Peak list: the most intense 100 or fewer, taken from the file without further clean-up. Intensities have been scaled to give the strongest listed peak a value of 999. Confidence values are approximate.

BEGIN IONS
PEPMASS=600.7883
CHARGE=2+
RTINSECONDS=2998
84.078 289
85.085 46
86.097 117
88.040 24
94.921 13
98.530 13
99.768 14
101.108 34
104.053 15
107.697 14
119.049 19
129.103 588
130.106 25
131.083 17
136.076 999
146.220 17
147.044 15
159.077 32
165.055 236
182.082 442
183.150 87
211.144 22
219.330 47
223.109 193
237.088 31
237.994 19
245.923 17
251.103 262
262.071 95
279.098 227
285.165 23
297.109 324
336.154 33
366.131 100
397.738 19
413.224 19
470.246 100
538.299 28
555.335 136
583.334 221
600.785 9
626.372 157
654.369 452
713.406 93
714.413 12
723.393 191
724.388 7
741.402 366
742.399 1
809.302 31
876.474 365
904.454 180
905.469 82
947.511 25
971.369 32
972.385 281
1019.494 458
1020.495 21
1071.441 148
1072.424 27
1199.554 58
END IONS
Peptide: RQQGLASYDY
Certainty: 0.99
Modifications: none
Formula: C52H77N15O18
Mass error: +4.1 ppm
Taxon: Homo sapiens
Measured neutral mass: 1199.562 Da
Order taken from the database: R1-Q2
Matched peaks: 182.082 (y1) | 297.109 (y2) | 285.165 (b2) | 413.224 (b3) | 470.246 (b4) | 583.334 (b5) | 654.369 (b6) | 741.402 (b7) | 904.454 (b8) | 1019.494 (b9) | 279.098 (y2-H2O) | 723.393 (b7-H2O) | 555.335 (a5) | 626.372 (a6) | 713.406 (a7) | 876.474 (a8) | 600.785 (prec++) | 131.083 (int AS-CO) | 159.077 (int AS) | 223.109 (int SY-CO) | 251.103 (int SY) | 366.131 (int SYD) | 86.097 (imm L/I) | 88.040 (imm D) | 136.076 (imm Y) | 714.413 (a7 13C) | 742.399 (b7 13C) | 1020.495 (b9 13C)

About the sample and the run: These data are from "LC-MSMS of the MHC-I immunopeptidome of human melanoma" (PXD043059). The sample originates from Homo sapiens. The spectra come from peptides that were not subjected to protease digestion. Measurements were performed with orbitrap as the instrument.